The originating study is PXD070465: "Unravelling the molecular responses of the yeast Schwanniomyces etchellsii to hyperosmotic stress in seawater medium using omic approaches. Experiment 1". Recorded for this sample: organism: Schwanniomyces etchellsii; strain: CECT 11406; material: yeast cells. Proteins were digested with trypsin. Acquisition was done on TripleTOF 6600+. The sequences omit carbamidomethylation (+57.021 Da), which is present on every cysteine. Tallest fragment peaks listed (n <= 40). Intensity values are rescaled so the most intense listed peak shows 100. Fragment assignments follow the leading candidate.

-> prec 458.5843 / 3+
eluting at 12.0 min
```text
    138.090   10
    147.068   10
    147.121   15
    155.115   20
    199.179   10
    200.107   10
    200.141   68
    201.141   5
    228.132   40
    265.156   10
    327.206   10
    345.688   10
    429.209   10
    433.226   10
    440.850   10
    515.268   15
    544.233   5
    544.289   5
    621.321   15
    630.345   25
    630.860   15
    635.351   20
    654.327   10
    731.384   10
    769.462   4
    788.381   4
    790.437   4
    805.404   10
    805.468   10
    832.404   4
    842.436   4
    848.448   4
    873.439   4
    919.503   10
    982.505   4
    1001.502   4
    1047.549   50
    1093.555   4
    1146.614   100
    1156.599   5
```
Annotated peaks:
805.404: y7
1047.549: y9
1146.614: y10
630.345: y11^2+
228.132: b2
327.206: b3
1156.599: b10
788.381: y7-17
515.268: y9-18^2+
200.141: a2
Plausible peptides:
  NLVELDTRNTAK, 0.90
Modifications: none; Calculated mass: 1372.7310 Da; Error: +0.0 ppm; Observed mass: 1372.731 Da; Order not fixed by the main ion series: E4-L5, D6-T10, A11-K12